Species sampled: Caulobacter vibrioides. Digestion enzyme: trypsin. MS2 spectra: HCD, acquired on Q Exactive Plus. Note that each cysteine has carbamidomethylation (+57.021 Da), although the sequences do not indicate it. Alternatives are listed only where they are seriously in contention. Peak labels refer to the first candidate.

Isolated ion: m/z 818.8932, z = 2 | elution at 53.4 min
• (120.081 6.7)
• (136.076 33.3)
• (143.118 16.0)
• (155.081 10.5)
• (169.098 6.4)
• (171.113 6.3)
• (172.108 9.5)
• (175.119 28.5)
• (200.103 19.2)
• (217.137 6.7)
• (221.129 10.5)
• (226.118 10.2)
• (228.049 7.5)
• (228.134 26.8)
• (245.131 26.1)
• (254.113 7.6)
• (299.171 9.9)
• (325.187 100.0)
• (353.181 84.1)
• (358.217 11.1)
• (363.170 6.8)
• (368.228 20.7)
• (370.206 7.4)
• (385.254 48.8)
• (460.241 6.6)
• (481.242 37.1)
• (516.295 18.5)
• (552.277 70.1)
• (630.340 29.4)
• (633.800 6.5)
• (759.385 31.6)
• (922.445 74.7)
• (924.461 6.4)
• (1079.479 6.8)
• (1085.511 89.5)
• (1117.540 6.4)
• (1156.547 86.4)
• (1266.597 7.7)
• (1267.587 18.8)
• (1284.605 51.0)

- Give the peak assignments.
  175.119 [y1 +R], 385.254 [y3 +PL], 516.295 [y4 +M], 630.340 [y5 +N], 759.385 [y6 +E], 922.445 [y7 +Y], 1085.511 [y8 +Y], 1156.547 [y9 +A], 1284.605 [y10 +Q], 254.113 [b3 +[Gln->pyro-Glu]-QAA], 353.181 [b4 +V], 481.242 [b5 +Q], 552.277 [b6 +A], 368.228 [y3-NH3], 1266.597 [y10-H2O], 1267.587 [y10-NH3], 633.800 [y10-H2O^2+], 155.081 [a2], 226.118 [a3], 325.187 [a4], 143.118 [internal-AV-CO], 171.113 [internal-AV], 172.108 [internal-QA-CO], 200.103 [internal-QA], 228.134 [internal-VQ], 299.171 [internal-AVQ], 370.206 [internal-AAVQ], 136.076 [imm. Y]

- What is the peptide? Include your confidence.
  [Gln->pyro-Glu]-QAAVQAYYENMPLR
Chance of being right: 0.99
Other contenders: nothing close